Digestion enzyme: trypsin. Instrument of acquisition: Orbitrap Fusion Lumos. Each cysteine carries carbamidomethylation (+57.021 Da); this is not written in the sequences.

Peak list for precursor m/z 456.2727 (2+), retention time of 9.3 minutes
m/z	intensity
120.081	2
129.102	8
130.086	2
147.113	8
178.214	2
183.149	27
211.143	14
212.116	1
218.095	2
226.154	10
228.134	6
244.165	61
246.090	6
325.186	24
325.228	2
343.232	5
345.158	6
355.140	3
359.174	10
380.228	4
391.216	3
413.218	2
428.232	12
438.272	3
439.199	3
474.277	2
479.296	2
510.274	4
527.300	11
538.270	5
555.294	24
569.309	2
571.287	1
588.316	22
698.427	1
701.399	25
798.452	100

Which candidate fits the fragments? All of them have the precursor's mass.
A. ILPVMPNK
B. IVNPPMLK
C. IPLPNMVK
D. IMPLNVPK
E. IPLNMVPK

Candidate E.

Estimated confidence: almost certain
Assignments:
  129.10 y1-H2O
  130.09 y1-NH3
  147.11 y1
  183.15 a2
  211.14 b2
  218.10 internal NM-CO
  226.15 y2-H2O
  228.13 internal LN
  244.17 y2
  246.09 internal NM
  325.19 internal PLN
  343.23 y3
  345.16 internal NMV
  359.17 internal LNM
  391.22 y7-NH3(2+)
  438.27 b4
  474.28 y4
  555.29 internal PLNMV
  569.31 b5
  571.29 y5-NH3
  588.32 y5
  701.40 y6
  798.45 y7